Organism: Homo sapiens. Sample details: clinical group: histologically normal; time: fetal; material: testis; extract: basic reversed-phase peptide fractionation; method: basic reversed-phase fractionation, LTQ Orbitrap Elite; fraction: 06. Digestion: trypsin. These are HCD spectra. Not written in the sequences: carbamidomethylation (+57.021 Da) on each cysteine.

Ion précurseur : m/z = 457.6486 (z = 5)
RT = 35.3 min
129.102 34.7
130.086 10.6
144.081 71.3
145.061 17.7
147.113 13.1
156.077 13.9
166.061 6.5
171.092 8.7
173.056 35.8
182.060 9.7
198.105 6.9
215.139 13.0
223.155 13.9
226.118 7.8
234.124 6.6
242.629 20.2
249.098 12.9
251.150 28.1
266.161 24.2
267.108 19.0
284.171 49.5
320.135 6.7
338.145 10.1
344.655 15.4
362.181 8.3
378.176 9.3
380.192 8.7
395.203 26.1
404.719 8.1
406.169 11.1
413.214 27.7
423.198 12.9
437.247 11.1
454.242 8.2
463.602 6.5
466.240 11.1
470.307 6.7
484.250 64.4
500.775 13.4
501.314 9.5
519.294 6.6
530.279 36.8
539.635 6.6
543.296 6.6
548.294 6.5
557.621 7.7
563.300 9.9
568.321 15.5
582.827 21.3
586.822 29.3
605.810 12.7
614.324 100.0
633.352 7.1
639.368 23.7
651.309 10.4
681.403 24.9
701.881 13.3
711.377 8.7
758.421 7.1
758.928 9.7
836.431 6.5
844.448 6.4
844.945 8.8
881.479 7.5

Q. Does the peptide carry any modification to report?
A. The answer is yes: carbamylation on the N-terminus.

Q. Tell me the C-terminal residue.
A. Lysine, i.e. K.

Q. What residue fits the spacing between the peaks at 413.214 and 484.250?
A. The spacing comes out at 71.036. That corresponds to alanine (A), residue mass 71.037.

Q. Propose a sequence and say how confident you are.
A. (+43.01)-ELHLDNNKLTRVPGGLAEHK
Confidence: near certain, 99%
Other contenders: none found

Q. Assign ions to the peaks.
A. y1-H2O 129.102, y1-NH3 130.086, a1 145.061, y1 147.113, b1 173.056, y3-H2O²⁺ 198.105, y4²⁺ 242.629, y2-H2O 266.161, y2 284.171, internal-AEH-H2O 320.135, internal-AEH 338.145, a3 395.203, y8²⁺ 404.719, y3 413.214, b3 423.198, precursor-NH3⁵⁺ 454.242, y4-H2O 466.240, internal-LTRV 470.307, y4 484.250, b15³⁺ 563.300, y11²⁺ 582.827, y12²⁺ 639.368, b5 651.309, y7 711.377, b15²⁺ 844.448, b15²⁺+i 844.945